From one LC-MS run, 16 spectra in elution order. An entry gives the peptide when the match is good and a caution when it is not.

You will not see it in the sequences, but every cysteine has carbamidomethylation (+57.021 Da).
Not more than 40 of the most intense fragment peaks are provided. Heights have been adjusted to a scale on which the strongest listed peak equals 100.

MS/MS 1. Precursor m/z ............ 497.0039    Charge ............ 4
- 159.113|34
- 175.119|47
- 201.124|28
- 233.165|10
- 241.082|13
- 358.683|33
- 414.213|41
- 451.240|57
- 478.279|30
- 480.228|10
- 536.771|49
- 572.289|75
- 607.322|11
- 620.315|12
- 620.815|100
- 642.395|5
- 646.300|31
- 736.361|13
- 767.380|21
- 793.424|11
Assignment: SVEKSDVPALQN[+0.9840]CPQRR
P(correct): 65%
Lower-ranked matches: SVEKSDVPALQ[+0.9840]NCPQRR - 20%
Localization is not certain.
Peak annotations, taking the likeliest candidate:
159.113 → a2
175.119 → y1
358.683 → y5 2+
414.213 → y10 3+
480.228 → y7 2+
536.771 → y8 2+
572.289 → y9 2+
620.815 → y10 2+
646.300 → b6

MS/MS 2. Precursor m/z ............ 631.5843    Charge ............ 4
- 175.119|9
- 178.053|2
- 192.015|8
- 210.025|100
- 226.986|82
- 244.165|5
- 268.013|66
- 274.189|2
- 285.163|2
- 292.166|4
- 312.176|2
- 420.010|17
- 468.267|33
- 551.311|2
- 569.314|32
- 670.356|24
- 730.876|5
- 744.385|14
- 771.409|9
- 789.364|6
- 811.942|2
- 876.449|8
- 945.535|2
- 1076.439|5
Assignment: KYPQVLDRVHGVTEETTTGVHR isolated at M+1
P(correct): 90%
Elemental formula: C109H176N34O35; Cleavages seen: 8 of 21; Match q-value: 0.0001
Peak annotations:
175.119 → y1
285.163 → y5 2+
292.166 → b2
312.176 → y2
468.267 → y4
551.311 → y5-H2O
569.314 → y5
670.356 → y6
744.385 → y20 3+
771.409 → y7
811.942 → b14 2+
876.449 → b15 2+

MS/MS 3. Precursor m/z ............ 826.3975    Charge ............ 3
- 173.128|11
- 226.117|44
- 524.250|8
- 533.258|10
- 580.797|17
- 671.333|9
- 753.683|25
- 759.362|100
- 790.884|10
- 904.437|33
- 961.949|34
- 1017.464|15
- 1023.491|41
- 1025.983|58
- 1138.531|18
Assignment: SLPQQDGGIMLGFADDATREQAR isolated at M+1
P(correct): 40%
Lower-ranked matches: SLPQQDGAVMLGFADDATREQAR isolated at M+1 - 15%
More than one sequence is compatible with the scan.
Peak annotations, taking the likeliest candidate:
173.128 → a2
226.117 → internal PQ
759.362 → y21 3+
790.884 → y14 2+
904.437 → y17 2+
961.949 → y18 2+
1017.464 → y19-NH3 2+
1025.983 → y19 2+
1138.531 → y21 2+

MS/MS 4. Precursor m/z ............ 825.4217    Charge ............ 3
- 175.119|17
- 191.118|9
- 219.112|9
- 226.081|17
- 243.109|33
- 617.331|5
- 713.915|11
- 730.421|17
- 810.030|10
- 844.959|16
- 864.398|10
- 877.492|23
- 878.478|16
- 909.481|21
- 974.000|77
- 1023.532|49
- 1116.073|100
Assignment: NQGQVEEFDAIRIGLASPEMIR isolated at M+1
P(correct): 90%
Elemental formula: C106H173N31O35S; Cleavages seen: 7 of 21; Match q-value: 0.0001
Peak annotations:
175.119 → y1
226.081 → b2-NH3
243.109 → b2
713.915 → y13 2+
844.959 → y15 2+
909.481 → y16 2+
974.000 → y17 2+
1023.532 → y18 2+
1116.073 → y20 2+

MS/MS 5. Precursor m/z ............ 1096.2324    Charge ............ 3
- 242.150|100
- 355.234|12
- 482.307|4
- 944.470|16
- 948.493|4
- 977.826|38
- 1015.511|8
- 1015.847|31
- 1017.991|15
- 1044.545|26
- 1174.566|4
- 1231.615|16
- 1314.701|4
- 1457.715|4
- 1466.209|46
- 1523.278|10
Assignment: LQLPTGSQLEAIFPSHNDHEIGENVEIAVK isolated at M+1
P(correct): 60%
Peak annotations:
242.150 → b2
355.234 → b3
944.470 → y17 2+
1015.511 → y28 3+
1015.847 → y28 3+ iso1
1017.991 → y18 2+
1174.566 → y21 2+
1457.715 → y27-NH3 2+
1466.209 → y27 2+

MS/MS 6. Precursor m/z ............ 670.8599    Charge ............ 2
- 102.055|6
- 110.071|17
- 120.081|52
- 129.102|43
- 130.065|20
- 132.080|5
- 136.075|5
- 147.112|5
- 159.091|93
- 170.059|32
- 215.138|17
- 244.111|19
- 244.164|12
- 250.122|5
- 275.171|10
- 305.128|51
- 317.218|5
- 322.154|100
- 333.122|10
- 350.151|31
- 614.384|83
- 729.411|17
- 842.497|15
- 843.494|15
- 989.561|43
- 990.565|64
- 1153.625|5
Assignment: WYFIDPTVGLK isolated at M+2
P(correct): 99%
Elemental formula: C67H95N13O16; Cleavages seen: 6 of 10; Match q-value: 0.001
Peak annotations:
120.081 → imm F
129.102 → y1-H2O
136.075 → imm Y
147.112 → y1
159.091 → imm W
317.218 → y3
322.154 → a2
350.151 → b2
614.384 → y6
729.411 → y7
842.497 → y8
843.494 → y8 iso1
989.561 → y9
990.565 → y9 iso1

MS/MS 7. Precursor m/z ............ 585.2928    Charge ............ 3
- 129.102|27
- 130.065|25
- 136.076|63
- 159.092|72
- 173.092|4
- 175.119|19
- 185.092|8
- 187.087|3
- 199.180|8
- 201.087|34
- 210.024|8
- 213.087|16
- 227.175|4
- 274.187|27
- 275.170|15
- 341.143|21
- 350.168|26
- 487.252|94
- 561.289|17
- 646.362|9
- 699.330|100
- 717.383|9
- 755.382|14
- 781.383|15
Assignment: MPENLVAWLPDPDGAK isolated at M+1
P(correct): 90%
Elemental formula: C79H121N19O24S; Cleavages seen: 4 of 15; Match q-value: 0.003
Peak annotations:
129.102 → y1-H2O
159.092 → imm W
185.092 → internal PD-CO
187.087 → y4-NH3 2+
213.087 → internal PD
275.170 → y3
341.143 → internal PEN
350.168 → y7 2+
487.252 → y5
699.330 → y7
755.382 → b7

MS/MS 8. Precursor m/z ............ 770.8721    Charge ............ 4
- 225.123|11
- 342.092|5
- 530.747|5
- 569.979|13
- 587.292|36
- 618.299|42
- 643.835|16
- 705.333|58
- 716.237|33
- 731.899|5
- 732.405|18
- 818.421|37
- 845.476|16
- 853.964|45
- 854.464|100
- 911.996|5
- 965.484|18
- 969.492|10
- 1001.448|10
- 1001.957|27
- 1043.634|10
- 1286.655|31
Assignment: VSGHRDGFGFLIPDDGSEDLFLSPSQMR isolated at M+1
P(correct): 70%
Lower-ranked matches: VSGHRDGFGFLIPDDGSEDLFLSPAQM[+15.9949]R isolated at M+1 - 20%
More than one sequence is compatible with the scan.
Peak annotations, taking the likeliest candidate:
530.747 → b10 2+
587.292 → b11 2+
618.299 → y5
643.835 → b12 2+
705.333 → y6
818.421 → y7
965.484 → y8
1001.448 → b19 2+
1001.957 → b19 2+ iso1
1286.655 → b12

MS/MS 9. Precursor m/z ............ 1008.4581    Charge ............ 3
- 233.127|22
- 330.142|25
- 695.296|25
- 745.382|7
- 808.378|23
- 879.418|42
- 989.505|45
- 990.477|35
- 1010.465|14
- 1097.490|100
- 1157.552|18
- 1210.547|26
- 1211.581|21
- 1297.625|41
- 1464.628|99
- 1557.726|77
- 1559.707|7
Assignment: LRMWSAACSSGQEPYSISMAIDEFER isolated at M+2
P(correct): 90%
Elemental formula: C129H197N35O43S3; Cleavages seen: 8 of 25; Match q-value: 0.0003
Peak annotations:
695.296 → y5
745.382 → b6
808.378 → y6
879.418 → y7
1010.465 → y8
1097.490 → y9
1297.625 → y11
1464.628 → b13
1557.726 → y13

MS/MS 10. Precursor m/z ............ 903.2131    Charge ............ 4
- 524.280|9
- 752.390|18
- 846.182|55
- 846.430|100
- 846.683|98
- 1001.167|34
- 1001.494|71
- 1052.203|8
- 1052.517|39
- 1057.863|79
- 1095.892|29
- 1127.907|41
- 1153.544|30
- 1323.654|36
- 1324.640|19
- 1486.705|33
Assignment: LDPLGLWQRPAPVDLSIN[+0.9840]HYGLTNADLDTTFR
P(correct): 35%
Lower-ranked matches: LDPLGLWQRPAPVDLSINHYGLTNADLDTTFR isolated at M+1 - 25%; LDPLGLWQ[+0.9840]RPAPVDLSINHYGLTNADLDTTFR - 20%
Peak annotations, taking the likeliest candidate:
524.280 → y4
752.390 → y6
846.182 → y30 4+
846.430 → y30 4+ iso1
846.683 → y30 4+ iso2
1001.167 → y26 3+
1001.494 → y26 3+ iso1
1057.863 → y28 3+
1127.907 → y30 3+
1153.544 → y10
1323.654 → y12
1486.705 → y13

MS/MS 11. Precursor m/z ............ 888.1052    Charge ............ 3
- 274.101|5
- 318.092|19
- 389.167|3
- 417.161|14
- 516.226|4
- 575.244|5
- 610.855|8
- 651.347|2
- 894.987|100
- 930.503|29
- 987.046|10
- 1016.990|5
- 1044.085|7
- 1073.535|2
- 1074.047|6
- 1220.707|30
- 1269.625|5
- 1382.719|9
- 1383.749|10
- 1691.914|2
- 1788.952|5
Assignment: SDDVVLCESLCYPGIISLAHSLGR isolated at M+1
P(correct): 90%
Elemental formula: C114H185N31O38S2; Cleavages seen: 6 of 23; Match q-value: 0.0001
Peak annotations:
318.092 → b3
389.167 → a4
417.161 → b4
516.226 → b5
610.855 → y12 2+
1016.990 → y18 2+
1073.535 → y19 2+
1220.707 → y12
1383.749 → y13

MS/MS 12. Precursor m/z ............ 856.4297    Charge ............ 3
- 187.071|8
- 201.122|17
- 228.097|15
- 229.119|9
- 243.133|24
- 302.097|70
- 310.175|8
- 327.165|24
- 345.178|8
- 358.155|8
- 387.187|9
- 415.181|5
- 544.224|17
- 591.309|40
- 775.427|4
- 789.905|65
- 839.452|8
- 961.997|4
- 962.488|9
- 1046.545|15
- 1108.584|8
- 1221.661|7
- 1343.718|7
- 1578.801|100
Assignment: ADDLEVGSTVPEMIEADLKLEYK isolated at M+2
P(correct): 90%
Elemental formula: C112H181N25O41S; Cleavages seen: 9 of 22; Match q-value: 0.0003
Peak annotations:
187.071 → b2
201.122 → internal TV
229.119 → internal DL
243.133 → internal LE
302.097 → b3
310.175 → y2
345.178 → internal VGST
387.187 → a4
415.181 → b4
544.224 → b5
789.905 → y13 2+
961.997 → y17 2+
1108.584 → y9
1221.661 → y10
1578.801 → y13

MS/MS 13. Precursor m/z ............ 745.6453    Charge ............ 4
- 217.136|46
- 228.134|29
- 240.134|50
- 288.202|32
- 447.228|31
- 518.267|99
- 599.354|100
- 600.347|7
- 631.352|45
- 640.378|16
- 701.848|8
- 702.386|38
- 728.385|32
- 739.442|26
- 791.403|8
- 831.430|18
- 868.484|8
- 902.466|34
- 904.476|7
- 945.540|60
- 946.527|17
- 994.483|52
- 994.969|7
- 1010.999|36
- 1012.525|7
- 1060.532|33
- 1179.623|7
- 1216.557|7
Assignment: AVRAELVESGFNEAVVQSFGATTDLLVR isolated at M+1
P(correct): 90%
Elemental formula: C131H212N36O43; Cleavages seen: 7 of 27; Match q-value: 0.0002
Peak annotations:
640.378 → b6
701.848 → b13 2+
739.442 → b7
868.484 → b8
945.540 → y9
1012.525 → b10
1179.623 → y11

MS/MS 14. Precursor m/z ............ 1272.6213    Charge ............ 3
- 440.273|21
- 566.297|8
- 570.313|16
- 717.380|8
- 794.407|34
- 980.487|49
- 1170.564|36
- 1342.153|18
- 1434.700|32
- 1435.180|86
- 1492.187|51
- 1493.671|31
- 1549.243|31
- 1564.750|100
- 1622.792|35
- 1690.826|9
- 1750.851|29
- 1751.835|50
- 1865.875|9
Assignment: VVIEEFLDGEEASFIVMVDGHN[+0.9840]VLPMATSQDHKR isolated at M+2
P(correct): 60%
Peak annotations:
440.273 → y3
570.313 → b5
717.380 → b6
1170.564 → y10
1342.153 → y24 2+
1435.180 → y26 2+
1549.243 → y28 2+
1622.792 → y29 2+
1751.835 → y31 2+

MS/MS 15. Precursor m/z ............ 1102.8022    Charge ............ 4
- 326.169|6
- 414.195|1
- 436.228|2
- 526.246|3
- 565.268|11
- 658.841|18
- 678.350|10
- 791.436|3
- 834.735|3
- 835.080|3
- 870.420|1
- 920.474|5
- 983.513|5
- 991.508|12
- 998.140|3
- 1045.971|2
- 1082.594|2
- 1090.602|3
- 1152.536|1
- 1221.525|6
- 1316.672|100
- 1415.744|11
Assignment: GPFNEDTFAELPEKDWTLLVQAVDQFVPEVAELLENFR isolated at M+2
P(correct): 85%
Elemental formula: C203H301N47O63; Cleavages seen: 10 of 37; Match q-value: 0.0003
Peak annotations:
326.169 → internal VPE
414.195 → internal QAVD
436.228 → y3
526.246 → internal PEVAE
565.268 → y4
658.841 → y11 2+
678.350 → y5
791.436 → y6
920.474 → y7
991.508 → y8
1045.971 → b18 2+
1221.525 → b11
1316.672 → y11
1415.744 → y12

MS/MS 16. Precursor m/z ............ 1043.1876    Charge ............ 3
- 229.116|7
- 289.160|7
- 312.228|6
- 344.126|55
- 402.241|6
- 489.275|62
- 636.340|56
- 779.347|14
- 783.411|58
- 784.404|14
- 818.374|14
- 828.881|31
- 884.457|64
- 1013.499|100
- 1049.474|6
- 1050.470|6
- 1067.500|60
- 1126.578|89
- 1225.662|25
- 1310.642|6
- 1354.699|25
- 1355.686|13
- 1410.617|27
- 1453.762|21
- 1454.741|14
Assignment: VVLFNDDYTPM[+15.9949]DFVVEVLETFFSLNR isolated at M+2
P(correct): 85%
Elemental formula: C145H213N31O44S; Cleavages seen: 13 of 25; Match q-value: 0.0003
Peak annotations:
229.116 → internal VE
289.160 → y2
312.228 → b3
402.241 → y3
489.275 → y4
636.340 → y5
783.411 → y6
884.457 → y7
1013.499 → y8
1049.474 → b9-H2O
1050.470 → b9-NH3
1067.500 → b9
1126.578 → y9
1225.662 → y10
1354.699 → y11
1453.762 → y12

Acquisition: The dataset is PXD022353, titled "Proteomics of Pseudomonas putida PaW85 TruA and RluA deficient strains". The sample originates from Pseudomonas putida KT2440. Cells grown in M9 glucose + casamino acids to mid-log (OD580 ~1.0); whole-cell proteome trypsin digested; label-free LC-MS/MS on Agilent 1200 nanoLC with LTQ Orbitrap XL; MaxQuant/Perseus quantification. The peptides result from digestion with trypsin. Which instrument? LTQ Orbitrap XL.